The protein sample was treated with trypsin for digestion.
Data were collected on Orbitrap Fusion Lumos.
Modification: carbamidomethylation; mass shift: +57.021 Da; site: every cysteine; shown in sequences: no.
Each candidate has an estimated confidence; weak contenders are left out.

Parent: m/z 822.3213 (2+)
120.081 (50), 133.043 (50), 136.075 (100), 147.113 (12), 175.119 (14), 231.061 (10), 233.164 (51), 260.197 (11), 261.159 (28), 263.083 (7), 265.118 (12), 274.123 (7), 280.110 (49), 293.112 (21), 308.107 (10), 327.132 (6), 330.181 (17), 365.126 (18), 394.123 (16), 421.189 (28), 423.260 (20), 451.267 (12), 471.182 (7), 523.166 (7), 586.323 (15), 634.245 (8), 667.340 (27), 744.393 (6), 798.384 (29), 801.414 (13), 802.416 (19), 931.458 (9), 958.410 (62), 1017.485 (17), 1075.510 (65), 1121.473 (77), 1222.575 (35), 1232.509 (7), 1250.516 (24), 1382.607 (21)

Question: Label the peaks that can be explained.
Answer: y1 +R (175.119); y3 +YL (451.267); y5 +SE (667.340); y6 +M (798.384); y7 +C (958.410); y8 +Y (1121.473); y9 +E (1250.516); b2 +DD (231.061); b3 +Y (394.123); b4 +E (523.166); y9-H2O (1232.509); imm C(cam) (133.043); imm Y (136.075)

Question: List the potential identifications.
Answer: DDYEYCMSEYLR, 99%

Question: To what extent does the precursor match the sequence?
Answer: We calculate m/z 822.3213, so the error is +0.1 ppm.

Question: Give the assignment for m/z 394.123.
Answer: The identity of the m/z 394.123 peak is b3: the first 3 residues (DDY), charge 1+.